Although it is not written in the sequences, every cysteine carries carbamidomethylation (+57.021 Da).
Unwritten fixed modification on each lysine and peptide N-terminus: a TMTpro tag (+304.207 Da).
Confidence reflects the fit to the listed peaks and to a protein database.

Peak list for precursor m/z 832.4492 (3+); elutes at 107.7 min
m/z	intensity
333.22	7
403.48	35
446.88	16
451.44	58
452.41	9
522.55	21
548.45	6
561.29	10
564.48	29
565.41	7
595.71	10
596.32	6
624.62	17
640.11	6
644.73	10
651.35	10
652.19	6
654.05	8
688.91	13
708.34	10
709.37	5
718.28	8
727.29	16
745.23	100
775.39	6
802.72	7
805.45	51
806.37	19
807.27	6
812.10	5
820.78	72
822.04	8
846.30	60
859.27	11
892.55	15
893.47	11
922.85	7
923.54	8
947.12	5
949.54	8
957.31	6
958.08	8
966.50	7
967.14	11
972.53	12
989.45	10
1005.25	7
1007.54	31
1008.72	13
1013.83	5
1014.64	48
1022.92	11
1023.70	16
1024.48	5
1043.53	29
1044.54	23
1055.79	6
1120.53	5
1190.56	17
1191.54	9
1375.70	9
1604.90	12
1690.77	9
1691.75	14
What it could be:
1) YEFDLAFGQLDSPGSLK [0.99]
Modified residues: only the fixed ones; Chemical formula: C103[13C]14H177N21[15N]4O34; Calculated mass: 2494.3241 Da; Precursor error: +0.7 ppm; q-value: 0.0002; Measured neutral mass: 2494.326 Da; Residues the ladder does not order: E2-D4, G8-Q9
Explained peaks:
y5^2	403.48
y6^2	446.88
y1	451.44
y1+i	452.41
y8^2	561.29
y2	564.48
y2+i	565.41
b8^2 or y9^2	624.62
y3	651.35
y3+i	652.19
y4	708.34
y4+i	709.37
b10^2	745.23
y5	805.45
y5+i	806.37
b12^2	846.30
b4	859.27
y6	892.55
y6+i	893.47
b14^2	922.85
b15^2	966.50
b5	972.53
y7	1007.54
y7+i	1008.72
y16^2	1014.64
b16^2	1022.92
b6	1043.53
b6+i	1044.54
y8	1120.53
b7	1190.56
b7+i	1191.54
b9	1375.70
b12	1690.77

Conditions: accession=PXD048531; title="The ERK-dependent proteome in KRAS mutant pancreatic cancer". Material from Homo sapiens was analysed. Sample details: material: cultured cells; health: pancreatic ductal adenocarcinoma (KRAS mutant); extract: total peptides (global proteome); multiplexed conditions: SCH772984 1 uM vs vehicle (DMSO), 1 h and 24 h; fraction: 8. Proteolysis was carried out with trypsin. Run on Orbitrap Fusion Lumos, fragmented with CID. Fragment masses are of low resolution, good to about 0.5 m/z.